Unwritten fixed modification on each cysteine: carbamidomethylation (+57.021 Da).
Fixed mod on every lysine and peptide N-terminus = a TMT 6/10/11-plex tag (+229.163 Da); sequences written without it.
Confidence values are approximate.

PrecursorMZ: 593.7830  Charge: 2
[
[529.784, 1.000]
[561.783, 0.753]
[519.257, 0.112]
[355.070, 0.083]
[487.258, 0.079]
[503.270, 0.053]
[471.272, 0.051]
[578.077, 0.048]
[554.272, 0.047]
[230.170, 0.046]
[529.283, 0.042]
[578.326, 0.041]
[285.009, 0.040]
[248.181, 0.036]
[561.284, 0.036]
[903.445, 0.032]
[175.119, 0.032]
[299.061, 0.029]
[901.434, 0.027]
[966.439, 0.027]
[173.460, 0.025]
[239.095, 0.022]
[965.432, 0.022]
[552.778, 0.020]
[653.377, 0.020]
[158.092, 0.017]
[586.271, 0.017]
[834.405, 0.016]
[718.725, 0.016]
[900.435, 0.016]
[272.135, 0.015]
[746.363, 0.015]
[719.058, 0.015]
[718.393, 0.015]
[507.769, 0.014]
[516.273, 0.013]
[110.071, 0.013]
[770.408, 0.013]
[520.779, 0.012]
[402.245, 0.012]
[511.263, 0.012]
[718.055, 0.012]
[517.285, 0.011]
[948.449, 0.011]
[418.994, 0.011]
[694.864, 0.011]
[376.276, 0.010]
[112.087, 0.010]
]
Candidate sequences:
  M[+15.9949]CM[+15.9949]TLGGR: 90%
Modifications: oxidation on M1 and oxidation on M3
Mass error: +0.6 ppm
Protein match: Mitochondrial inner membrane m-AAA protease component AFG3L2 (AFG3L2, Q9Y4W6)
Residues: 625-632
Taxon: Homo sapiens
Stretches of unproven order: M1-T4, L5-G7
Peak assignments: 175.119 [y1], 402.245 [y4], 158.092 [y1-NH3], 272.135 [y3-NH3], 746.363 [y7-CH4SO], 834.405 [b5-CH4SO], 948.449 [b7-CH4SO], 561.783 [precursor-CH4SO++], 112.087 [Imm-R-NH3], 230.170 [whole tag]

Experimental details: Sampled organism(s): Homo sapiens. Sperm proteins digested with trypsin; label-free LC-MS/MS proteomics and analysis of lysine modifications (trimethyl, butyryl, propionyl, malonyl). The protease used was trypsin. Recorded with HCD fragmentation (instrument: Orbitrap Fusion).